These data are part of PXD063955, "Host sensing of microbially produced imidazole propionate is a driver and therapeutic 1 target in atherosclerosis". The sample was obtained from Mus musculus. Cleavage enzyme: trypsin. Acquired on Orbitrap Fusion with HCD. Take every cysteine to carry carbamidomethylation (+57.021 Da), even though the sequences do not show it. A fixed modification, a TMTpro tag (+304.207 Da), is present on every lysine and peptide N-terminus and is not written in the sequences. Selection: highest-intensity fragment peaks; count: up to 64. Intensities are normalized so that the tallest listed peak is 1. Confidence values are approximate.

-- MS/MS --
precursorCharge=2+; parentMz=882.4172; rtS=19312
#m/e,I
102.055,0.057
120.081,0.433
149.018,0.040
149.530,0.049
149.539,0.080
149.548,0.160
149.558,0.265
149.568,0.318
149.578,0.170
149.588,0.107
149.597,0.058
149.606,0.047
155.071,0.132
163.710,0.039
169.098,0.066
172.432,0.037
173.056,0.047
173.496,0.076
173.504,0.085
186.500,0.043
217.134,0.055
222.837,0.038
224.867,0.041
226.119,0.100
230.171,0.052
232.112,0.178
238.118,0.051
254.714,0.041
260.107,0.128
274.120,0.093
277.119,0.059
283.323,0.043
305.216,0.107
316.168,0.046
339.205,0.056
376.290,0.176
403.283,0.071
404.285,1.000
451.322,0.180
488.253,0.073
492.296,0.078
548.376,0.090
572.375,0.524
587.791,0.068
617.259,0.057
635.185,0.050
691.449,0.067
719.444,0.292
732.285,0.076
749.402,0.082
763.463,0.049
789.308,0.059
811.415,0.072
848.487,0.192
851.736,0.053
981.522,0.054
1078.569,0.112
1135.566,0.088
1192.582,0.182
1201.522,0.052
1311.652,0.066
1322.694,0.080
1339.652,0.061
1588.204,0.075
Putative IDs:
1. VPAFEGDDGFCVF (99%)
Modifications: only the fixed ones; Elemental formula: C75[13C]7H115N15[15N]2O24S; Precursor error: +0.1 ppm; Species: Mus musculus
Peak assignments:
* 102.055 = immonium E
* 120.081 = immonium F
* 305.216 = cleaved tag
* 316.168 = internal-PAF
* 376.290 = a1
* 404.285 = b1
* 572.375 = b3
* 617.259 = internal-PAFEGD
* 691.449 = a4
* 719.444 = b4
* 848.487 = b5
* 1135.566 = b8
* 1192.582 = b9
* 1311.652 = a10
* 1339.652 = b10